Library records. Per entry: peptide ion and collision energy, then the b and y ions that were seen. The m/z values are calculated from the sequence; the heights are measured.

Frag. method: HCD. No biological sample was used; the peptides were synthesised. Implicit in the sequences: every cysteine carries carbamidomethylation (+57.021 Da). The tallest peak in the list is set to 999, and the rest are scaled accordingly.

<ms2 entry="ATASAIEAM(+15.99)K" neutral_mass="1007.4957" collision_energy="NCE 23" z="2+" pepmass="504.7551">
<mz>147.113 173.092 244.129 294.148 331.161 339.678 365.185 383.194 402.198 418.713 469.237 494.228 515.282 607.312 644.325 678.349 765.381 836.418 862.398 937.466</mz>
<ab>40 490 30 30 130 20 110 40 100 230 130 290 50 500 20 450 749 999 20 20</ab>
<assignment>"y1" "b2" "b3" "y2" "b4" "y6(2+)" "y3" "y7(2+)" "b5" "y8(2+)" "y9(2+)" "y4" "b6" "y5" "b7" "y6" "y7" "y8" "b9" "y9"</assignment>
</ms2>

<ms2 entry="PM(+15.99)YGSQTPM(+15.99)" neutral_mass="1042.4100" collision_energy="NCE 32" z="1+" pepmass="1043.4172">
<mz>166.053 245.095 263.106 364.154 408.159 465.180 492.212 552.212 680.271 781.319 799.329</mz>
<ab>50 629 999 200 340 230 60 170 340 450 50</ab>
<assignment>"y1" "b2" "y2" "y3" "b3" "b4" "y4" "b5" "b6" "b7" "y7"</assignment>
</ms2>

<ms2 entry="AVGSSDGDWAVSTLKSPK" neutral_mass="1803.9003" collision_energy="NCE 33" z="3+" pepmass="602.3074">
<mz>147.113 171.113 228.134 244.166 315.166 331.198 380.732 430.266 459.293 465.785 558.824 572.377 644.848 673.424 689.274 702.362 745.878 760.456 789.394 817.905 859.525 867.439 875.353 930.562 946.390 1116.641 1231.668 1288.690 1403.717</mz>
<ab>80 480 90 260 20 330 30 80 110 20 130 90 230 130 20 170 240 659 150 999 440 20 60 509 20 250 50 70 30</ab>
<assignment>"y1" "b2" "b3" "y2" "b4" "y3" "y7(2+)" "y8(2+)" "y4" "y9(2+)" "y10(2+)" "y5" "y12(2+)" "y6" "b8" "y13(2+)" "y14(2+)" "y7" "y15(2+)" "y16(2+)" "y8" "y17(2+)" "b9" "y9" "b10" "y10" "y11" "y12" "y13"</assignment>
</ms2>